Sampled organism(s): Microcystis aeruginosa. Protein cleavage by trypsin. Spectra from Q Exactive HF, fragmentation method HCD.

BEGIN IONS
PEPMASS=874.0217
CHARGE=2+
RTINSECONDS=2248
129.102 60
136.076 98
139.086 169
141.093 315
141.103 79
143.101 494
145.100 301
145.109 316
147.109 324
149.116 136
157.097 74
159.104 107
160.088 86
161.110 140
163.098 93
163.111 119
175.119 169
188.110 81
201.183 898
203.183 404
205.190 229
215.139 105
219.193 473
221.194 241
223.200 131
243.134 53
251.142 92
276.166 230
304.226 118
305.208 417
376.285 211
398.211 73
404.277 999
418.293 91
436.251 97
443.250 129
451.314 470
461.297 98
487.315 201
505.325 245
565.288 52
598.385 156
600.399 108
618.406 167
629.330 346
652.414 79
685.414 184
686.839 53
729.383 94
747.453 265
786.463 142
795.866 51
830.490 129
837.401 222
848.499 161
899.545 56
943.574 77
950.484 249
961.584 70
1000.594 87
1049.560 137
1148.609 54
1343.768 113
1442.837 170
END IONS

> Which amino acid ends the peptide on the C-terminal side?
The residue is lysine (K).

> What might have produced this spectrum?
[+304.2054]-VTLETLTSFK[+304.2054]
Probability: 99%

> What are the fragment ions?
305.208: cleaved tag
376.285: a1
404.277: b1
451.314: y1
487.315: b2-H2O
505.325: b2
598.385: y2
600.399: b3-H2O
618.406: b3
685.414: y3
747.453: b4
786.463: y4
830.490: b5-H2O
848.499: b5
899.545: y5
943.574: b6-H2O
961.584: b6
1000.594: y6
1343.768: y9